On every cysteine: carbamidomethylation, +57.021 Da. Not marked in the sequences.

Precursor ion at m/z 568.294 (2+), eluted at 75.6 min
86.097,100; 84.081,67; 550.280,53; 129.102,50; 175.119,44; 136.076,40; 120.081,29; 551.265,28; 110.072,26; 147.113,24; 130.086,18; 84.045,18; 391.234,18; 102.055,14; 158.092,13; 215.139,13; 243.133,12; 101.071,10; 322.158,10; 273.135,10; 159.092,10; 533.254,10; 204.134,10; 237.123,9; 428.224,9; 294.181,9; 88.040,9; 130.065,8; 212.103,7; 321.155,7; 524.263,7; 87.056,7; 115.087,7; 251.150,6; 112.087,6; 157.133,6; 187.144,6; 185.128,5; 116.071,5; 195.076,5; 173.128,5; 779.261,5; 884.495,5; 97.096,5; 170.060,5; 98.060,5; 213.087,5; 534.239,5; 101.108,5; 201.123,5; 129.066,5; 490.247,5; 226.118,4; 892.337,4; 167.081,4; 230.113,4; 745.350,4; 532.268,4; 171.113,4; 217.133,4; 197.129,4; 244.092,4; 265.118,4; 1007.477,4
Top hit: KDVESWPFK (strong)
Formula: C54H78N12O15; Calculated mass: 1134.5710 Da; Cleavages seen: 4 of 8; Precursor neutral mass: 1134.573 Da
Fragment annotation: immonium E-18 (84.045), immonium K-17 (84.081), immonium D (88.040), a1 (101.108), immonium E (102.055), immonium F (120.081), y1-18 (129.102), y1-17 (130.086), y1 (147.113), immonium W (159.092), b2-18 (226.118), y2 (294.181), y3 (391.234), b6 (745.350), y8 (1007.477)

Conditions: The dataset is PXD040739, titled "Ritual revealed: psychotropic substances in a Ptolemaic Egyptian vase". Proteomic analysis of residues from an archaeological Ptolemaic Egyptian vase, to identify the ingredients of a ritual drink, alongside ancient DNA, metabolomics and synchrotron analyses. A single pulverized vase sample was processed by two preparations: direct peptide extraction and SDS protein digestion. Sample details: material: archaeological vase residue (pulverized pottery); extract: SDS digest with trypsin (S-Trap). Enzyme: trypsin. Precursors were fragmented using HCD; instrument: Q Exactive Plus.